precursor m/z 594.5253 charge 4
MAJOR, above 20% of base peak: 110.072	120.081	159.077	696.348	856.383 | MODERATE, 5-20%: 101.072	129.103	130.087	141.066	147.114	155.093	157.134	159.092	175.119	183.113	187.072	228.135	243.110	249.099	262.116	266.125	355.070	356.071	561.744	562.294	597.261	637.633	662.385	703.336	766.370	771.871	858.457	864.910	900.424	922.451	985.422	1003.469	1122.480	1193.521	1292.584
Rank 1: DAFNQAWHLVAHEC(cam)PNYFR [almost certain, 99%]
Mods: carbamidomethylation on C14
Elemental formula: C108H147N31O29S
Error: +0.8 ppm
Explained intensity: 67%
Backbone bonds with an ion: 12 of 18
From protein: Aflatoxin B1 aldehyde reductase member 2 (AKR7A2, O43488)
Location: 341-359
Observed mass: 2374.072 Da
Residues whose order the peaks leave open: D1-A2, F3-Q5, P15-F18
Interpreted peaks:
* 101.072 = imm Q
* 110.072 = imm H
* 120.081 = imm F
* 159.077 = a2
* 159.092 = imm W
* 175.119 = y1
* 187.072 = b2
* 243.110 = NQ internal
* 561.744 = y8^2
* 597.261 = y9^2
* 696.348 = y5
* 703.336 = y11^2
* 771.871 = y12^2
* 856.383 = y6
* 864.910 = y13^2
* 900.424 = y14^2
* 985.422 = y7
* 1122.480 = y8
* 1193.521 = y9
* 1292.584 = y10

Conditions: The sample material stems from Homo sapiens. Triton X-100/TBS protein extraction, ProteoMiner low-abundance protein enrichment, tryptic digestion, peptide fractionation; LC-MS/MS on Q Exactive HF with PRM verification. The sample: material: liver tissue; method: LC-MS/MS, Q Exactive HF. Fragmentation technique: HCD.